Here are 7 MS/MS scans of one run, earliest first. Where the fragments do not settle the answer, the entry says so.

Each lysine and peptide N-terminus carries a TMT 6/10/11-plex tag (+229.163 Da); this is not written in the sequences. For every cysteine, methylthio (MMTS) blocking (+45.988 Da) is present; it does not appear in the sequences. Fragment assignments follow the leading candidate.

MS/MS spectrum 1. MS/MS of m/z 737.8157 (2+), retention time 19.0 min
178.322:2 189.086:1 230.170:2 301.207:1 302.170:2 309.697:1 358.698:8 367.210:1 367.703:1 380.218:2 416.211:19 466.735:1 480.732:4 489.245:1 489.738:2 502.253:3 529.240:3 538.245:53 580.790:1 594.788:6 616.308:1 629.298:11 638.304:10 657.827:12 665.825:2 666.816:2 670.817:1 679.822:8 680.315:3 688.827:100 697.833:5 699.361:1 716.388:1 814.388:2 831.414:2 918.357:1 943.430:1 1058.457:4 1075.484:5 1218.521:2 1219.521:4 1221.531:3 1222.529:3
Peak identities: 301.207 (b1), 716.388 (b5), 358.698 (b5^2+), 831.414 (b6), 416.211 (b6^2+), 480.732 (b7^2+), 1075.484 (b8), 538.245 (b8^2+), 594.788 (b9^2+), 189.086 (y2-98), 302.170 (y3-98), 699.361 (b5-17), 814.388 (b6-17), 943.430 (b7-17), 1058.457 (b8-17), 529.240 (b8-18^2+), 629.298 (b10-98^2+), 688.827 (p-98^2+), 230.170 (whole tag)
Best match: ASRGDDEDIS(ph)T - fairly confident
PTMs: phosphorylation on S10 | Bonds covered: 6 of 10 | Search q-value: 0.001 | Order not shown by the fragments: S2-D5, S10-T11

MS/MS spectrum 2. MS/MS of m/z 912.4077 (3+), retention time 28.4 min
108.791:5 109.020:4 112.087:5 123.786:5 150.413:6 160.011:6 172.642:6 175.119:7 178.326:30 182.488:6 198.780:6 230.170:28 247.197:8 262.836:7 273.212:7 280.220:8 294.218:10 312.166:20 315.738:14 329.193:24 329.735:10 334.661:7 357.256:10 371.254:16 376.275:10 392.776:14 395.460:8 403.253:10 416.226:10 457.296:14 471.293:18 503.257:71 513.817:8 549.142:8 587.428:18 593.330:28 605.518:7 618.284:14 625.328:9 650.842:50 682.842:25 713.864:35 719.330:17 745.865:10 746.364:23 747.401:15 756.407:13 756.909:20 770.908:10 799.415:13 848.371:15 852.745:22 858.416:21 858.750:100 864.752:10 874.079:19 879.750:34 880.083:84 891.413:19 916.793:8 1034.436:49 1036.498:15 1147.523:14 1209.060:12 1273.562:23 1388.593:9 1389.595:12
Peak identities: 175.119 (y1), 329.193 (y3), 416.226 (y4), 503.257 (y5), 618.284 (y6), 719.330 (y7), 848.371 (y8), 1034.436 (y10), 1147.523 (y11), 587.428 (b1), 294.218 (b1^2+), 329.735 (b2^2+), 403.253 (b3^2+), 625.328 (b7^2+), 682.842 (b8^2+), 312.166 (y3-17), 1273.562 (y13-98), 1388.593 (y14-98), 745.865 (b10-98^2+), 879.750 (p-98^3+), 112.087 (Imm-R-17), 230.170 (whole tag), 880.083 (p-98^3+ isotope), 1389.595 (y14-98 isotope)
Best match: KAM(ox)AEEDN(deam)GS(ph)IGEETDSSPGR - fairly confident
PTMs: oxidation on M3, deamidation on N8 and phosphorylation on S10 | Bonds covered: 14 of 20 | Order not shown by the fragments: A4-D7, G9-S10, G12-E13, P19-G20

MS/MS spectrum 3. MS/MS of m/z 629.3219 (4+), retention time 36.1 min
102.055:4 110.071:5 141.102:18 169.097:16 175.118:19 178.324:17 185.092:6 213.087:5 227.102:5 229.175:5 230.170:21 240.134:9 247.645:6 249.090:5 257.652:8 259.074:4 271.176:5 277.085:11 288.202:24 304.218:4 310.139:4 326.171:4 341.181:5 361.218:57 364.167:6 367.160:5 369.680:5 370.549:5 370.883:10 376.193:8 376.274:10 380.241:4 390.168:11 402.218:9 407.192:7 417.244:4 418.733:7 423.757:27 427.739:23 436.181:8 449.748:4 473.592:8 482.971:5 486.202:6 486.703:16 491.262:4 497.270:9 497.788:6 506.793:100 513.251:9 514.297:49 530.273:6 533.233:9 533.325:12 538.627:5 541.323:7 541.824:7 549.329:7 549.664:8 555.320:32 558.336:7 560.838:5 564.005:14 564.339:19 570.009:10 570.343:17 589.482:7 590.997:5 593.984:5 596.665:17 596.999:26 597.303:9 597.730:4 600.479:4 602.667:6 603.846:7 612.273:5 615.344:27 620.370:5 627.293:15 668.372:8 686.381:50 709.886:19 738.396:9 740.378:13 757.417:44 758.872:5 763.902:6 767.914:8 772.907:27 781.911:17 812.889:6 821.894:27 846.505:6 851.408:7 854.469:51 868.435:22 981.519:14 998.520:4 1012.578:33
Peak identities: 175.118 (y1), 288.202 (y2), 417.244 (y3), 514.297 (y4), 257.652 (y4^2+), 615.344 (y5), 686.381 (y6), 757.417 (y7), 854.469 (y8), 427.739 (y8^2+), 998.520 (y10), 402.218 (b2), 380.241 (b3^2+), 758.872 (b10^2+), 271.176 (y2-17), 497.270 (y4-17), 668.372 (y6-18), 418.733 (y8-18^2+), 1012.578 (b6-98), 506.793 (b6-98^2+), 555.320 (b7-98^2+), 603.846 (b8-98^2+), 709.886 (b10-98^2+), 738.396 (b11-98^2+), 781.911 (b12-98^2+), 821.894 (b12-18^2+), 141.102 (int PA-28), 169.097 (int PA), 185.092 (int PS), 213.087 (int PD), 227.102 (int PE), 240.134 (int PAA), 310.139 (int PPD), 341.181 (int PAAT), 367.160 (int PPDG), 407.192 (int PPPD), 102.055 (Imm-E), 230.170 (whole tag)
Best match: GN(deam)KS(ph)PSPPPDGSPAATPEIR - fairly confident
PTMs: deamidation on N2 and phosphorylation on S4 | Bonds covered: 11 of 19 | Order not shown by the fragments: G1-N2, S4-D10, G11-S12

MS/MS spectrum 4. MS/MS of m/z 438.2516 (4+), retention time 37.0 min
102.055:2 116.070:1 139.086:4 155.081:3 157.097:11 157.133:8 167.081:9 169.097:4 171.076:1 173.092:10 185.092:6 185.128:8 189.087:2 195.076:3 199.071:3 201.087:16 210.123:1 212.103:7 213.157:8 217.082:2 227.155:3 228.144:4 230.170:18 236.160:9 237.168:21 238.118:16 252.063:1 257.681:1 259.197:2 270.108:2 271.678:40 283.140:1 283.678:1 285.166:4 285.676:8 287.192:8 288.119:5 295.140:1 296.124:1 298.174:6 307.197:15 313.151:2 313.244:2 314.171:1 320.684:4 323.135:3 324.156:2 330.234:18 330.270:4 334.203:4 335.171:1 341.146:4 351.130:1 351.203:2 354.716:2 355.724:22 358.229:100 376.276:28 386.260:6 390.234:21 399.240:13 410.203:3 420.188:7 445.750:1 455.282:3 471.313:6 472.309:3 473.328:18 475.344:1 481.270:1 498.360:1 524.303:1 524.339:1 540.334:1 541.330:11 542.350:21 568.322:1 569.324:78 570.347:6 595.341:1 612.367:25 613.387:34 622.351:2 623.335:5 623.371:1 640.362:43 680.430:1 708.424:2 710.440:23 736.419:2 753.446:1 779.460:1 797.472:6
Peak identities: 376.276 (y1), 473.328 (y2), 237.168 (y2^2+), 542.350 (y3), 271.678 (y3^2+), 613.387 (y4), 307.197 (y4^2+), 710.440 (y5), 355.724 (y5^2+), 797.472 (y6), 399.240 (y6^2+), 287.192 (b1), 358.229 (b2), 455.282 (b3), 569.324 (b4), 640.362 (b5), 753.446 (b6), 524.339 (y3-18), 779.460 (y6-18), 390.234 (y6-18^2+), 622.351 (b5-18), 623.335 (b5-17), 736.419 (b6-17), 259.197 (a1), 330.234 (a2), 541.330 (a4), 612.367 (a5), 139.086 (int S(-h2o)P-28), 157.097 (int SP-28), 157.133 (int AL-28), 167.081 (int S(-h2o)P), 169.097 (int AP), 173.092 (int AE-28), 185.092 (int SP), 185.128 (int AL), 189.087 (int ES-28), 199.071 (int ES-18), 201.087 (int AE), 212.103 (int PN), 217.082 (int ES), 238.118 (int PAS(-h2o)), 270.108 (int AES-18), 283.140 (int APN), 288.119 (int AES), 314.171 (int LAE), 335.171 (int PAS(-h2o)P), 102.055 (Imm-E), 230.170 (whole tag)
Best match: GAPNALAESPAS(-h2o)PK - fairly confident
PTMs: dehydration on S12 | Bonds covered: 12 of 13 | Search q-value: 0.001 | Order not shown by the fragments: A7-E8

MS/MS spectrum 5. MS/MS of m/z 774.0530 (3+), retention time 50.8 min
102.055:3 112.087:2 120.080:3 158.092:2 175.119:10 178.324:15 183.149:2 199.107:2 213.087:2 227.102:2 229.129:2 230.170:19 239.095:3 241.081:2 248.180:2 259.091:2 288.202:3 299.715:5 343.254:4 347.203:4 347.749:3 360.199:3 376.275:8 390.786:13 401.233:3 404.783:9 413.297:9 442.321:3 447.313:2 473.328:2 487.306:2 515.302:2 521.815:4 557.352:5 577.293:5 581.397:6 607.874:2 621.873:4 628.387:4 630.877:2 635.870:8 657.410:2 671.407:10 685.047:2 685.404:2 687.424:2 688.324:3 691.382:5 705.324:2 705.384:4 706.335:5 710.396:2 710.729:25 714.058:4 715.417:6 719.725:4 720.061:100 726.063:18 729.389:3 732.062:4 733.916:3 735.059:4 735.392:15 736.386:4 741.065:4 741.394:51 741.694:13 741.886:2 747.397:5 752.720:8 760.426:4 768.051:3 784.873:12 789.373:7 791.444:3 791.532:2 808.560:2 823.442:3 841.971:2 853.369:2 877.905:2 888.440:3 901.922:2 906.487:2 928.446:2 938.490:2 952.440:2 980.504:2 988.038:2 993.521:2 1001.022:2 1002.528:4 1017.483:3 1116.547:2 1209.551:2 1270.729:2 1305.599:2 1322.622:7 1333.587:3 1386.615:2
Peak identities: 175.119 (y1), 347.203 (y3), 577.293 (y5), 706.335 (y6), 853.369 (y7), 952.440 (y8), 343.254 (b1), 442.321 (b2), 299.715 (b3^2+), 808.560 (b5), 404.783 (b5^2+), 158.092 (y1-17), 229.129 (y2-17), 688.324 (y6-18), 789.373 (y7-64), 888.440 (y8-64), 1017.483 (y9-64), 1116.547 (y10-64), 581.397 (b3-17), 791.532 (b5-17), 102.055 (Imm-E), 112.087 (Imm-R-17), 230.170 (whole tag)
Best match: LVRPLY(ph)SVEVM(ox)ETETAR at M+2 - leaning; LVRPLYS(ph)VEVM(ox)ETETAR at M+2 - doubtful
The doubt is over which residue is modified.

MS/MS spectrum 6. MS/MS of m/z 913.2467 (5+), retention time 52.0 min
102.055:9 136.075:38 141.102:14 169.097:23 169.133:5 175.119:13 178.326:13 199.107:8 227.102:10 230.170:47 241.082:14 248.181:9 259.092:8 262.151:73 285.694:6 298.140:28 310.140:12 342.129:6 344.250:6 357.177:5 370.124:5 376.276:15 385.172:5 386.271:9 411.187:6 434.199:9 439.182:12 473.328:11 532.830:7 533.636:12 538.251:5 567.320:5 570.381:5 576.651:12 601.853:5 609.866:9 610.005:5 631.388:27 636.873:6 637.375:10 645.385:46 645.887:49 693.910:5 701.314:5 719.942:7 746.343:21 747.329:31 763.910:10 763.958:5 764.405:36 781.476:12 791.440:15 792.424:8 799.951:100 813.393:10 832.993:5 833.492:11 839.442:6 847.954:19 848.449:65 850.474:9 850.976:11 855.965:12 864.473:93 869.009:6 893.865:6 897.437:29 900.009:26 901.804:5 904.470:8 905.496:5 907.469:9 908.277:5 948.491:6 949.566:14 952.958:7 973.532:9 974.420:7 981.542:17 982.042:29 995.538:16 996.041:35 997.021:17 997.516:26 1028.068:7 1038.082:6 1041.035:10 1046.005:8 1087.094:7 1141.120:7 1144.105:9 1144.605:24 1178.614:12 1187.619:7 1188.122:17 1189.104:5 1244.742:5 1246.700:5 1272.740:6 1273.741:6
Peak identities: 175.119 (y1), 262.151 (y2), 434.199 (y4), 746.343 (y7), 386.271 (b1), 532.830 (b8^2+), 609.866 (b10^2+), 645.385 (b11^2+), 693.910 (b12^2+), 799.951 (b14^2+), 533.636 (b14^3+), 864.473 (b15^2+), 576.651 (b15^3+), 995.538 (b17^2+), 763.910 (y13-98^2+), 847.954 (y15-98^2+), 952.958 (y16-17^2+), 1272.740 (b11-17), 636.873 (b11-17^2+), 791.440 (b14-17^2+), 855.965 (b15-17^2+), 905.496 (b16-17^2+), 1144.105 (b20-98^2+), 1187.619 (b21-98^2+), 298.140 (int PAE), 310.140 (int PPD), 342.129 (int PDE), 385.172 (int SPAE), 439.182 (int PPDE), 538.251 (int PPDEV), 701.314 (int PPDEVY), 102.055 (Imm-E), 136.075 (Imm-Y), 230.170 (whole tag), 637.375 (b11-17^2+ isotope), 645.887 (b11^2+ isotope), 764.405 (y13-98^2+ isotope), 848.449 (y15-98^2+ isotope), 996.041 (b17^2+ isotope), 1144.605 (b20-98^2+ isotope), 1188.122 (b21-98^2+ isotope), 1273.741 (b11-17 isotope)
Best match: RGPARPSLPGAPPDEVYLS(ph)DSPAEPAPVKTGS(ph)PSQGDSR at M+1 - doubtful; RGPARPSLPGAPPDEVYLSDS(ph)PAEPAPVKTGS(ph)PSQGDSR at M+1 - doubtful; RGPARPSLPGAPPDEVYLS(ph)DSPAEPAPVKT(ph)GSPSQ(deam)GDSR - doubtful

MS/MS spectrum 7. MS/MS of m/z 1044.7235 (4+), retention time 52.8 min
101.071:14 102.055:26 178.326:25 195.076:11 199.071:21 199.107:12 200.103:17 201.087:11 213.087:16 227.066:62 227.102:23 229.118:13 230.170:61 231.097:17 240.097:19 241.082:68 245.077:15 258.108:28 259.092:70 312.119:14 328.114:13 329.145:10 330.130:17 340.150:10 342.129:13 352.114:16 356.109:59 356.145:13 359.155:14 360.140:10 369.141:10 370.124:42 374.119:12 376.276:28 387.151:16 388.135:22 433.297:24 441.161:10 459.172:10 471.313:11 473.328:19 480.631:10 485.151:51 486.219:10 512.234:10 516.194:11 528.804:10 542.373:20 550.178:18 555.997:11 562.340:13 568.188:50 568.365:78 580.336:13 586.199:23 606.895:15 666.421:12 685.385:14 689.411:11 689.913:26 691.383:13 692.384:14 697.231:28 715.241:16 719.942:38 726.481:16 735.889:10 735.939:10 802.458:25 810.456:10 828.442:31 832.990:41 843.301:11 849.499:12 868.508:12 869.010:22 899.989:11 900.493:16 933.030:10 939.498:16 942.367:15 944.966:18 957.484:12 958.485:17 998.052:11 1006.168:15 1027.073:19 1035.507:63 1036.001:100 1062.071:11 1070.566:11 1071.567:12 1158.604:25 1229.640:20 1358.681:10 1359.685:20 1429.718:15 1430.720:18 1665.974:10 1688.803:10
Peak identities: 376.276 (y1), 473.328 (y2), 726.481 (y4), 542.373 (y5^2+), 606.895 (y6^2+), 735.939 (y8^2+), 849.499 (y10^2+), 101.071 (Imm-Q), 102.055 (Imm-E), 230.170 (whole tag)
Best match: M(ox)S(ph)DEETEQVEEEAQEEEEVQEEEKPRPK at M+2 - tentative; M(ox)S(ph)DEETEQVEEEAQ(deam)EEEEVQEEEKPRPK at M+1 - doubtful; M(ox)S(ph)DEETEQ(deam)VEEEAQEEEEVQEEEKPRPK at M+1 - doubtful; M(ox)SDEET(ph)EQVEEEAQEEEEVQEEEKPRPK at M+2 - doubtful

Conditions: Organism of origin: Mus musculus. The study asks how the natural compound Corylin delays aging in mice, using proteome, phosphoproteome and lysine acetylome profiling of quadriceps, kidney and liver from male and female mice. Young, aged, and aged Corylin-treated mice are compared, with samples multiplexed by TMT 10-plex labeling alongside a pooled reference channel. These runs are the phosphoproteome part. The sample: strain: C57BL/6J; material: quadriceps muscle; extract: TiO2 phosphopeptide enrichment (acetyl-lysine flow-through); sex: female; mixed groups: young, aged, aged + Corylin, pooled reference. Peptides were generated by digestion with trypsin. Spectra were acquired on Orbitrap Fusion Lumos.